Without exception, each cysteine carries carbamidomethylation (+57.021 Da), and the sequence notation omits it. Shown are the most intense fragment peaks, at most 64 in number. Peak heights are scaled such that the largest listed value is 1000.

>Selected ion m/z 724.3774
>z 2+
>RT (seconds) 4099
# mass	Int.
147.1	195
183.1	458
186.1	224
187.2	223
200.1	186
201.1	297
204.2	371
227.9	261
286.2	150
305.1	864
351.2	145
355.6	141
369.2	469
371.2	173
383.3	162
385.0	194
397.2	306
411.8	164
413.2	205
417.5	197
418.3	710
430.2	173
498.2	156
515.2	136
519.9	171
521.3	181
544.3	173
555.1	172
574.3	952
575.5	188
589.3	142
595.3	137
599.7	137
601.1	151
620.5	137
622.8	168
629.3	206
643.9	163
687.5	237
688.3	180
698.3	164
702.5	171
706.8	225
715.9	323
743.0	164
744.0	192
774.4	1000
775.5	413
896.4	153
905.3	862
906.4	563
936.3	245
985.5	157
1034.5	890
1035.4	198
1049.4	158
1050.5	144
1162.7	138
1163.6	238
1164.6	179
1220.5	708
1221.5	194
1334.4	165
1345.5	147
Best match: LNGEEMSIGVITGK
Probability correct: 0.99
Modified residues: none; Chemical formula: C61H106N16O22S; Calculated mass: 1446.7388 Da; Bonds covered: 11 of 13; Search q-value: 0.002; Protein: Glutamate dehydrogenase (gluD, D6GU59); Protein positions: 164-177; Measured neutral mass: 1446.740 Da; Order not fixed by the main ion series: L1-N2, G9-V10
Assigned peaks: 147.1 -> y1; 186.1 -> y2-H2O; 200.1 -> a2; 204.2 -> y2; 305.1 -> y3; 397.2 -> b4-NH3; 418.3 -> y4; 515.2 -> a5; 574.3 -> y6; 687.5 -> y7; 774.4 -> y8; 775.5 -> y8 isotope; 905.3 -> y9; 906.4 -> y9 isotope; 1034.5 -> y10; 1035.4 -> y10 isotope; 1163.6 -> y11; 1164.6 -> y11 isotope; 1220.5 -> y12; 1221.5 -> y12 isotope

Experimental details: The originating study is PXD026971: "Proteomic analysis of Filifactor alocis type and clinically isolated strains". Species of origin: Filifactor alocis. The sample: material: cells; medium: fastidious anaerobe agar; time: 3 days; extract: tryptic digest (PreOmics iST). For digestion, trypsin was used. MS instrument: Orbitrap Fusion | fragmentation: HCD. MS2 resolution: low (0.5 m/z tolerance).